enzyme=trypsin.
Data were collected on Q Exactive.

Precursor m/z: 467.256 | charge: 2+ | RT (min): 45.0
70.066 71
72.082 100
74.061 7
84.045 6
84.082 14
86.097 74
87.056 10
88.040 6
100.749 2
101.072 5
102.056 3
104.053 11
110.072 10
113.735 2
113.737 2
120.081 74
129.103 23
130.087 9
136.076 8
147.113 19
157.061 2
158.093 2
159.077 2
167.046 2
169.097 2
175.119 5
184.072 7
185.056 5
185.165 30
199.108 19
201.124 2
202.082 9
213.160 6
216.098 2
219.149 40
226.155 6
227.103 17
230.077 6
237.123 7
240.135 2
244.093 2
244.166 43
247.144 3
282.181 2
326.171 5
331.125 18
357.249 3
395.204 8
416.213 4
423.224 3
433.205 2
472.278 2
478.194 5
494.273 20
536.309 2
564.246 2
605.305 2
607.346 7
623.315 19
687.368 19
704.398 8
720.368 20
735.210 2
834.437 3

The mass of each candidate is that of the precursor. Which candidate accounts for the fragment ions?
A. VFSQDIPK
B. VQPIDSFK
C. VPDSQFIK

The answer is VFSQDIPK, option A. Matched b and y ions: 7 for A, 2 for B and 2 for C.

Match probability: 0.98
Annotated peaks: y1 = 147.113 | y2 = 244.166 | y3 = 357.249 | y4 = 472.278 | y6 = 687.368 | y7 = 834.437 | b2 = 247.144 | y1-H2O = 129.103 | y1-NH3 = 130.087 | y2-H2O = 226.155 | a2 = 219.149 | SQ internal = 216.098 | QD internal = 244.093 | DIP internal = 326.171 | SQD internal = 331.125 | FSQD internal = 478.194 | imm. P = 70.066 | imm. V = 72.082 | imm. Q-NH3 = 84.045 | imm. K-NH3 = 84.082 | imm. L/I = 86.097 | imm. D = 88.040 | imm. Q = 101.072 | imm. F = 120.081